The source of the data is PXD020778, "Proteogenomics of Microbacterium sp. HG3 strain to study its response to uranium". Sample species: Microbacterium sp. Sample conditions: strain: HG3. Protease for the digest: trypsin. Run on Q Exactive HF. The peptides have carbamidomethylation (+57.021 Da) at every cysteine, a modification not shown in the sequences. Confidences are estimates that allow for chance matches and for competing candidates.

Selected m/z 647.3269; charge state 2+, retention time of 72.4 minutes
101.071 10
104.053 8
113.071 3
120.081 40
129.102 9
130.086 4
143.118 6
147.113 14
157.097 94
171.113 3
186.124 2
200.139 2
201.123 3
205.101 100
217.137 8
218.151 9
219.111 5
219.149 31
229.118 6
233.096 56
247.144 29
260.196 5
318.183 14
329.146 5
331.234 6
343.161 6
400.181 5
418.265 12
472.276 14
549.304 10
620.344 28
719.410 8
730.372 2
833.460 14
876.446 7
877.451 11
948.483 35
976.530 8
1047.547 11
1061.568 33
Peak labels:
104.053,immonium M
129.102,y1-H2O
130.086,y1-NH3
143.118,VA-CO internal
147.113,y1
171.113,VA internal
200.139,y2-H2O
201.123,y2-NH3
205.101,a2
218.151,y2
229.118,ID internal
233.096,b2
318.183,a3
329.146,DNV internal
331.234,y3
343.161,IDN internal
400.181,DNVA internal
418.265,y4
549.304,y5
620.344,y6
719.410,y7
833.460,y8
948.483,y9
1061.568,y10
Possible sequences:
#1 TMIDNVAMSLAK 90%
Theoretical neutral mass: 1292.6468 Da
Bond coverage: 10 of 11
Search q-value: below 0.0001